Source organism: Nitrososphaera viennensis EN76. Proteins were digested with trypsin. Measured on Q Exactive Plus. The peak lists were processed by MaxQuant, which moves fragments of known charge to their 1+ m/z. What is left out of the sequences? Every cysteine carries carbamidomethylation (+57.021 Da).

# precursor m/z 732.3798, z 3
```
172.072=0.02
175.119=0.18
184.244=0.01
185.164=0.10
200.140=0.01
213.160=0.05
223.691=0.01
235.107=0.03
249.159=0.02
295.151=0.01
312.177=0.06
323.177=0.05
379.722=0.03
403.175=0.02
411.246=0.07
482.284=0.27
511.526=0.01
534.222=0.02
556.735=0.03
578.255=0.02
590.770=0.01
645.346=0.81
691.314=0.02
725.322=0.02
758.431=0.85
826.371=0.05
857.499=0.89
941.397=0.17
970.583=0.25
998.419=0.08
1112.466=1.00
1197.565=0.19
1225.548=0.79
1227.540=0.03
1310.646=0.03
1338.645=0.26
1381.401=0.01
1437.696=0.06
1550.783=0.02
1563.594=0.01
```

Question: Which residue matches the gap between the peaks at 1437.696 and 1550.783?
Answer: The gap equals 113.087 and corresponds to leucine or isoleucine (L/I), which has a residue mass of 113.084.

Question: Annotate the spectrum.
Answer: {"172.072": "internal GN", "175.119": "y1", "185.164": "internal LV-CO", "213.160": "internal LV", "235.107": "internal YA", "295.151": "y2-NH3", "312.177": "y2", "323.177": "y5^2", "379.722": "y6^2", "411.246": "y3", "482.284": "y4", "556.735": "b9^2", "578.255": "b4", "645.346": "y5", "725.322": "b5", "758.431": "y6", "826.371": "b6", "857.499": "y7", "941.397": "b7", "970.583": "y8", "998.419": "b8", "1112.466": "b9", "1225.548": "b10", "1310.646": "a11", "1338.645": "b11", "1437.696": "b12", "1550.783": "b13"}

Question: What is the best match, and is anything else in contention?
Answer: (ac)-SEYRFTDGNLLVLYAVHR
P(correct): 99%

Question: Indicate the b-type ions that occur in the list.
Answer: b4, b5, b6, b7, b8, b9, b10, b11, b12 and b13.

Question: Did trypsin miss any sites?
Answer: The missed-cleavage count is 1, with no cut after R4.

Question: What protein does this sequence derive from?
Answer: DUF218 domain-containing protein (NVIE_013080, A0A060HJ41), residues 2 to 19.

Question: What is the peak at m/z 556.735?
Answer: Identity of m/z 556.735: b9^2 - the first 9 residues (SEYRFTDGN), charge 2+.